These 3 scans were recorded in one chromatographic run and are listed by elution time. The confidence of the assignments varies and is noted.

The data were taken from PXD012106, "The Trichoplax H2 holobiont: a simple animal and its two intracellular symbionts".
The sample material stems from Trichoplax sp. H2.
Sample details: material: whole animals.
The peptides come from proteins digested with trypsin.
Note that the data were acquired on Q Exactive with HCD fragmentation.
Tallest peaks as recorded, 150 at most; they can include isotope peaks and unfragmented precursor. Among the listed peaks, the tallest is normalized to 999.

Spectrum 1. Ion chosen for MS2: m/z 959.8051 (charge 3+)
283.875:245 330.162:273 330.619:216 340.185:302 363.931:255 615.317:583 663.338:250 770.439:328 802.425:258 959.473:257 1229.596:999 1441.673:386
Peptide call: EISAAYPEISINFPDPQSDSDVVQVR picked at isotope +1 (0.60)
Marked peaks:
  1229.596 y11+
  615.317 y11++
  1441.673 y13+
  340.185 internal PEI
  330.162 b3+
  959.473 precursor+++

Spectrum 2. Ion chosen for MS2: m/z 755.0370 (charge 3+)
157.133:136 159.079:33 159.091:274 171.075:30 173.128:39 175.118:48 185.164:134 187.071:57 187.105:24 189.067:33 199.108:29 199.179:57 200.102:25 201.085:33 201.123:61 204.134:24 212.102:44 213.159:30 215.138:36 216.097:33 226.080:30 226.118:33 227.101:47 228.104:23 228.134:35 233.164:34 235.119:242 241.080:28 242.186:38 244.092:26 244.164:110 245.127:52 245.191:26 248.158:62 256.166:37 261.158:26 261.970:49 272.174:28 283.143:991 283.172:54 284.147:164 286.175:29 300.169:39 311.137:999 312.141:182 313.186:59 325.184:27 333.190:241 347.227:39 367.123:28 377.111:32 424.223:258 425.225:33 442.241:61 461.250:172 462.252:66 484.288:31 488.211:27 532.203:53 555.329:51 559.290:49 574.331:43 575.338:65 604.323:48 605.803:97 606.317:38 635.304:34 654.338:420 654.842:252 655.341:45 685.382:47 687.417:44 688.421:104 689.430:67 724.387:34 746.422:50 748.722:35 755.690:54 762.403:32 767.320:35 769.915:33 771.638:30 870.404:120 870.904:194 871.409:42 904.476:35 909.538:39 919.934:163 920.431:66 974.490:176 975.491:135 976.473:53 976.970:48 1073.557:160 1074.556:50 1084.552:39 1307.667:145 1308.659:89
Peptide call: YFIVGMEDPHVGDDIIGAWK picked at isotope +1 (0.99)
Marked peaks:
  311.137 b2+
  283.143 a2+
  654.338 y12++
  159.091 immonium W
  424.223 b3+
  654.842 y12++ iso1
  235.119 internal PH
  333.190 y2+
  870.904 y16++ iso1
  312.141 b2+ iso1
  974.490 y9+
  461.250 y4+
  284.147 a2+ iso1
  919.934 y17++
  1073.557 y10+
  1307.667 y12+
  975.491 y9+ iso1
  185.164 internal IV-CO
  870.404 y16++
  688.421 y6+ iso1
  689.430 y6+ iso2
  920.431 y17++ iso1
  462.252 y4+ iso1
  575.338 y5+ iso1
  976.473 y18++
  1074.556 y10+ iso1
  976.970 y18++ iso1
  655.341 y12++ iso2
  687.417 y6+
  574.331 y5+
  871.409 y16++ iso2
  233.164 internal FI-CO
  189.067 internal GM
  425.225 b3+ iso1
  213.159 internal IV
  261.158 internal FI

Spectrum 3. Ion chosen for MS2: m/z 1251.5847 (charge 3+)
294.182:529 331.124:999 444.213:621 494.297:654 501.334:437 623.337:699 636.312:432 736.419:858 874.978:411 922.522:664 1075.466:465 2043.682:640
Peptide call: GSDAIGAGLVVNDWC(+57.02)AFC(+57.02)GMDTTSTELSVIESIFK picked at isotope +2 (0.60)
Marked peaks:
  331.124 b4+
  736.419 y6+
  623.337 y5+
  922.522 y8+
  494.297 y4+
  444.213 b5+
  294.182 y2+